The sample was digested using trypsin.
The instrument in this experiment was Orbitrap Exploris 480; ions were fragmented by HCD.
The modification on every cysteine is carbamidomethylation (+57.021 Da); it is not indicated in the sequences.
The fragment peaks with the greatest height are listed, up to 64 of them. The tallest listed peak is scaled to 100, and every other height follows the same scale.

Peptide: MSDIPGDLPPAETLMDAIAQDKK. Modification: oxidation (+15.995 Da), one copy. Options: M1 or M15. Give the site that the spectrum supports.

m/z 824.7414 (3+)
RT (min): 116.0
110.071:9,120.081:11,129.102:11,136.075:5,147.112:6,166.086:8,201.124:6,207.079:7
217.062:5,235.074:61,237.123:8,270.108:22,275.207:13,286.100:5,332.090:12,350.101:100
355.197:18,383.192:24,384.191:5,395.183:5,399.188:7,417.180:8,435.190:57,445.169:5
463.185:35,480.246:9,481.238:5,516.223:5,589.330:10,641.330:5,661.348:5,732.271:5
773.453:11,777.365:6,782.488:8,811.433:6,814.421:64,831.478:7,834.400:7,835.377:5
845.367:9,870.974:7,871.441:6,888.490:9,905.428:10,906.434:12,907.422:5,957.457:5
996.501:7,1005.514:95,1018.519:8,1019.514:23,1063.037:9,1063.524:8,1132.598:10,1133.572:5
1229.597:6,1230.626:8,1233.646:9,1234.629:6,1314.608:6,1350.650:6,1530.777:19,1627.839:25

ion(s): b3+ at 350.101, y15++ at 814.421 and y19++ at 1005.514 | fits: M1 | does not fit: M15. Site: M1. Peptide: M(+15.99)SDIPGDLPPAETLMDAIAQDKK.

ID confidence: very high
Interpreted peaks:
147.112,y1+
275.207,y2+
589.330,y5+
773.453,y7+
1019.514,y9+
1132.598,y10+
1233.646,y11+
1530.777,y14+
1627.839,y15+
814.421,y15++
870.974,y16++
1005.514,y19++
235.074,b2+
350.101,b3+
463.185,b4+
845.367,b8+
129.102,y1-H2O+
871.441,y8-NH3+
996.501,y19-H2O++
217.062,b2-H2O+
332.090,b3-H2O+
399.188,b4-CH4SO+
445.169,b4-H2O+
207.079,a2+
435.190,a4+
270.108,int(PGD)
383.192,int(DIPG)
480.246,int(PGDLP)